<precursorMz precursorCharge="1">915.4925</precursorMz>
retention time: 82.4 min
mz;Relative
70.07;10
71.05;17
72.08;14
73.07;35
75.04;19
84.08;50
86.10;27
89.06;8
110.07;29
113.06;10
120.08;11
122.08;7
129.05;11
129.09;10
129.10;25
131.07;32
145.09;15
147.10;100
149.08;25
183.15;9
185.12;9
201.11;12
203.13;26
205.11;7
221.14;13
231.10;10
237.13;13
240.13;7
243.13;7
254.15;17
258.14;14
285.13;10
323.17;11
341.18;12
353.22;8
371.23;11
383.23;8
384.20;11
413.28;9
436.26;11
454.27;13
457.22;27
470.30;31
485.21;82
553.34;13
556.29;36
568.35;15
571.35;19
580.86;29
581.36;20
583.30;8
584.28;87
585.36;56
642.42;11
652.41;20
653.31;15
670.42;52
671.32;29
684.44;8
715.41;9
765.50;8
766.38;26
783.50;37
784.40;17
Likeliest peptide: AEFHVSLL [0.99]
PTMs: none
Calculated mass: 914.4862 Da
Bonds covered: 6 of 7
Organism: Homo sapiens
Neutral mass: 914.485 Da
Annotation: 568.35 (y5), 715.41 (y6), 485.21 (b4), 584.28 (b5), 671.32 (b6), 784.40 (b7), 413.28 (y4-18), 653.31 (b6-18), 766.38 (b7-18), 457.22 (a4), 556.29 (a5), 384.20 (int. FHV), 72.08 (Imm-V), 86.10 (Imm-L/I), 110.07 (Imm-H), 120.08 (Imm-F)

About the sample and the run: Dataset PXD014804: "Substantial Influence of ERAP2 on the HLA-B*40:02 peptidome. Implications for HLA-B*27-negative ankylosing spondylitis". The sample material stems from Homo sapiens. The sample: strain: HMy2.C1R transfected with HLA-B*40:02; material: B lymphoblastoid cells; extract: HLA class I-bound peptides (W6/32 immunoaffinity, acid elution). Was there a digestion step? No, the peptides were measured without protease treatment. The fragmentation method was HCD, and the measurements were made on Q Exactive.